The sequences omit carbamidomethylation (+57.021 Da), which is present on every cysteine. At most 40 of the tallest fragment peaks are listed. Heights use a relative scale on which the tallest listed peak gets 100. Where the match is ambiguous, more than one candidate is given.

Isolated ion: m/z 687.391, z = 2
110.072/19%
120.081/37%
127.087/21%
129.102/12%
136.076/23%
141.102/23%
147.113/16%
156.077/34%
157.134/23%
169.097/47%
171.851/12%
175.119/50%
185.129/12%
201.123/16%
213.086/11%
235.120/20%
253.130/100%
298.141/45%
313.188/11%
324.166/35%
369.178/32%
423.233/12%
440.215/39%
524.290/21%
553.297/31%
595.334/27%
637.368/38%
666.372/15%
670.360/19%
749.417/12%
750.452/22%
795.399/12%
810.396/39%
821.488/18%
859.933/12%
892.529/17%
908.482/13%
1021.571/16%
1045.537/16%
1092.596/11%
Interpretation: ALPAEAAILTVAPH
Probability correct: 99%
Modifications: none
Formula: C63H104N16O18
Theoretical neutral mass: 1372.7715 Da
Matched intensity: 66%
Bonds covered: 12 of 13
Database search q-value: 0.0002
Protein match: Lysophosphatidylcholine acyltransferase 1 (LPCAT1, A0A8V0XY23)
Residues: 116-129
Cleavage: one end was not made by the enzyme
Marked peaks: y1 +H (156.077); y2 +P (253.130); y3 +A (324.166); y4 +V (423.233); y5 +T (524.290); y6 +L (637.368); y7 +I (750.452); y8 +A (821.488); y9 +A (892.529); y10 +E (1021.571); y11 +A (1092.596); y12^2 +P (595.334); b2 +AL (185.129); b6 (553.297); y2-18 (235.120); a2 (157.134); PA-28 internal (141.102); PA internal (169.097); TV internal (201.123); PAE internal (298.141); PAEA internal (369.178); PAEAA internal (440.215); immonium H (110.072)

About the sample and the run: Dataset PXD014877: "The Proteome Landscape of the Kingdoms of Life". Sample details: organism: Gallus gallus; fraction: high-pH fraction 7. Digestion was done with trypsin. The peptide ions were fragmented by HCD; the mass spectrometer was Q Exactive.